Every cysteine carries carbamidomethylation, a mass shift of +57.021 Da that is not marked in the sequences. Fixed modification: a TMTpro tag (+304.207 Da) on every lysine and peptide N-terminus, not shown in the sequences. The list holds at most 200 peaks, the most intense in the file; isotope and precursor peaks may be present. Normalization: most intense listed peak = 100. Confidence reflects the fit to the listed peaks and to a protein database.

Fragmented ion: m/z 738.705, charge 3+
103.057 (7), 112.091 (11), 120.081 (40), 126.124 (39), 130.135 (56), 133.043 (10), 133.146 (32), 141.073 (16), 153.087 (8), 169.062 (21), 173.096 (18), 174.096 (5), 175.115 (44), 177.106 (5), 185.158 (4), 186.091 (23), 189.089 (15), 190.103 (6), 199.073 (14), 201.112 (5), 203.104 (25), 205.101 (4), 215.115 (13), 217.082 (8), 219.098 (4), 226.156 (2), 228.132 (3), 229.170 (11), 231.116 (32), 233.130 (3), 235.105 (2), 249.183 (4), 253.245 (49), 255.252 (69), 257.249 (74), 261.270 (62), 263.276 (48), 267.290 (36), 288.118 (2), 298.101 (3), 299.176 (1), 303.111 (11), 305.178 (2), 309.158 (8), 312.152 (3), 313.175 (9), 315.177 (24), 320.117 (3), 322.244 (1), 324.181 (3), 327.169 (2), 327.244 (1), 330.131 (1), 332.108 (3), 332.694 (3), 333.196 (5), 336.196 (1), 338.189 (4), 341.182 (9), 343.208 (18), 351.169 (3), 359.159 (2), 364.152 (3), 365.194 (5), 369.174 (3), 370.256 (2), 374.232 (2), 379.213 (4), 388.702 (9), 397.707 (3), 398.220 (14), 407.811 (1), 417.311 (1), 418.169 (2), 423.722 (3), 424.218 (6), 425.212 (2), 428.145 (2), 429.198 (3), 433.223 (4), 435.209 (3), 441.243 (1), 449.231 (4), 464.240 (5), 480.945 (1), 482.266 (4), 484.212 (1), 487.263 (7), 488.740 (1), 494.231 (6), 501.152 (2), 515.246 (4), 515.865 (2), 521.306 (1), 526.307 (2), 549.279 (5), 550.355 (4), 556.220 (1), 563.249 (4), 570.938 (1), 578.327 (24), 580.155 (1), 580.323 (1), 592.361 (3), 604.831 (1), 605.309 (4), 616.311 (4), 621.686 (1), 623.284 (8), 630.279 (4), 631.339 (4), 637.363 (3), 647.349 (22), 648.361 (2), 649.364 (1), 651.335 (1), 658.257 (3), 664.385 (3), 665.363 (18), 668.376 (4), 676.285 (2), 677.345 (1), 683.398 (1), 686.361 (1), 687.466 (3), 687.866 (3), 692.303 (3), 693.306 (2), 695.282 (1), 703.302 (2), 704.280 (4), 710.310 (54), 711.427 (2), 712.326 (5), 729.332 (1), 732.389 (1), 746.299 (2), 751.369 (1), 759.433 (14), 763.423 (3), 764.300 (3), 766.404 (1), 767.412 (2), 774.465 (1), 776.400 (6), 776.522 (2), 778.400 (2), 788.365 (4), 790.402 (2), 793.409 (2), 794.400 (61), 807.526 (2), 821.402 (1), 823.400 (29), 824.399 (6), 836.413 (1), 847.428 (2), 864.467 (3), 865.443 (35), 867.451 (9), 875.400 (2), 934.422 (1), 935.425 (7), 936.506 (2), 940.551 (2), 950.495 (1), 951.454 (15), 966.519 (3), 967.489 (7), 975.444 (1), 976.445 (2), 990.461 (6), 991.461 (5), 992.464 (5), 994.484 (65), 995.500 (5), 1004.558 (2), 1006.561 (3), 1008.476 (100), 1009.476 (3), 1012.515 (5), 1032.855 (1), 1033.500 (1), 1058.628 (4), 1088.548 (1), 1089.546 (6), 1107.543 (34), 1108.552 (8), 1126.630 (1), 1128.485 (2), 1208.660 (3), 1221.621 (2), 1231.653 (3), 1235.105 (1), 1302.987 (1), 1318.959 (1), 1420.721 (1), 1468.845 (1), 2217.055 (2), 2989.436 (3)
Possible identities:
1. CLSEAELVGQLSEDFGR | 0.99
Formula: C88[13C]7H153N23[15N]2O33S
Monoisotopic mass: 2213.0959 Da
Bond coverage: 13 of 16
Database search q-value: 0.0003
Observed mass: 2213.093 Da
Ions assigned: 1008.476 [y(9)]; 994.484 [b(6)]; 794.400 [b(4)]; 130.135 [tag reporter]; 710.310 [y(6)]; 120.081 [imm(F)]; 126.124 [tag reporter]; 865.443 [b(5)]; 1107.543 [y(10)]; 133.146 [tag reporter]; 823.400 [y(7)]; 578.327 [b(2)]; 647.349 [b(3)-H2O]; 665.363 [b(3)]; 951.454 [y(8)]; 215.115 [y(2)-NH3]; 133.043 [imm(C(cam))]; 623.284 [y(5)]; 1108.552 [y(10) 13C]; 990.461 [y(9)-H2O]; 776.400 [b(4)-H2O]; 494.231 [y(4)]; 1089.546 [b(7)-H2O]; 824.399 [y(7) 13C]; 992.464 [y(9)-H2O 13C2]; 991.461 [y(9)-H2O 13C]; 379.213 [y(3)]; 332.108 [internal-SED]; 1009.476 [y(9) 13C]; 692.303 [y(6)-H2O]; 637.363 [a(3)]; 288.118 [internal-SEA]; 693.306 [y(6)-H2O 13C]; 847.428 [b(5)-H2O]; 330.131 [internal-EAE]; 1420.721 [y(13)]; 934.422 [y(8)-NH3]

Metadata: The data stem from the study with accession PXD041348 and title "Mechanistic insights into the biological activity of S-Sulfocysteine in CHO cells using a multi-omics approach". The biological source of the sample is Cricetulus griseus. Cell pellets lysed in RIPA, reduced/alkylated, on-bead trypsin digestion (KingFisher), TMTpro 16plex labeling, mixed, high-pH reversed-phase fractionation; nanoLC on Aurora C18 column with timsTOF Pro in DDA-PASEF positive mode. The protease used was trypsin. Instrument of acquisition: timsTOF Pro.